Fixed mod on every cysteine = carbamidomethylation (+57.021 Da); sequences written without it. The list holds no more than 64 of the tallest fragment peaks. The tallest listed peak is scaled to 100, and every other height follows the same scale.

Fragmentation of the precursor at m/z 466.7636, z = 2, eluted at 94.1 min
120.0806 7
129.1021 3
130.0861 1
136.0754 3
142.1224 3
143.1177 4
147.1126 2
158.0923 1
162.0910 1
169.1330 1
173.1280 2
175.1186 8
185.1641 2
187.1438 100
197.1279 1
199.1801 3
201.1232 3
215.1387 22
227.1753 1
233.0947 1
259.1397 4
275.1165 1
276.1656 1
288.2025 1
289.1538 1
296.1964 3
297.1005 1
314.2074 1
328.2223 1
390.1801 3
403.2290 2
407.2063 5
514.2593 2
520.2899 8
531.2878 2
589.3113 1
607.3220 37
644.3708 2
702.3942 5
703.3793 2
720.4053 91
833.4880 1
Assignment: [+42.0106]-FVIQGAGAK (0.40)
Peak identities: y1 (147.1126), y5 (403.2290), y6 (531.2878), y7 (644.3708), b2 (289.1538), y1-H2O (129.1021), y1-NH3 (130.0861), y2-NH3 (201.1232), y6-NH3 (514.2593), a1 (162.0910), immonium F (120.0806)

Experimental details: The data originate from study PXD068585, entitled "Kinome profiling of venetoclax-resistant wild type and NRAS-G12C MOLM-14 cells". The sample material stems from Homo sapiens. The sample: strain: MOLM-14; material: cells; genotype: NRAS G12C; extract: multiplexed kinase inhibitor bead enrichment. The proteins had been digested by trypsin. MS instrument: Q Exactive HF | fragmentation: HCD.